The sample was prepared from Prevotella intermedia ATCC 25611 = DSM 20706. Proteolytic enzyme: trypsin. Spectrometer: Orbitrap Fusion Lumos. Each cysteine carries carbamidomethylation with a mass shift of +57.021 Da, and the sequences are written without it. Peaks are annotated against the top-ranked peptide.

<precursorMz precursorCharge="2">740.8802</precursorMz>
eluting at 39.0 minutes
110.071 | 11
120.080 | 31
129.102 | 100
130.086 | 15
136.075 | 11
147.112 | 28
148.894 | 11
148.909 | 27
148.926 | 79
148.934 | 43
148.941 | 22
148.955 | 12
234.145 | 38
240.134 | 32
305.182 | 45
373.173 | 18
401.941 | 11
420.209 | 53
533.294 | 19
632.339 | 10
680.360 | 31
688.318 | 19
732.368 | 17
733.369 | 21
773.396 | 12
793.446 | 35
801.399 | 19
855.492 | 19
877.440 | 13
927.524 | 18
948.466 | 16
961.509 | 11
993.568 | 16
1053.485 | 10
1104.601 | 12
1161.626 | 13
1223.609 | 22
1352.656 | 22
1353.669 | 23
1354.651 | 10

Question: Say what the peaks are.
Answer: y1 = 147.112, y2 = 234.145, y3 = 305.182, y4 = 420.209, y5 = 533.294, y6 = 680.360, y7 = 793.446, y9 = 993.568, y11 = 1223.609, y12 = 1352.656, b3 = 373.173, b6 = 688.318, b7 = 801.399, b8 = 948.466, y1-H2O = 129.102, y1-NH3 = 130.086, b2-H2O = 240.134, p-NH3++ = 732.368, imm. F = 120.080, y12 M+1 = 1353.669

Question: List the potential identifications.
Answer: KEDDSILFIDASK, confident, 99%

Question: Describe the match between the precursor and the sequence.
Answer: We calculate m/z 740.8801, so the error is +0.1 ppm.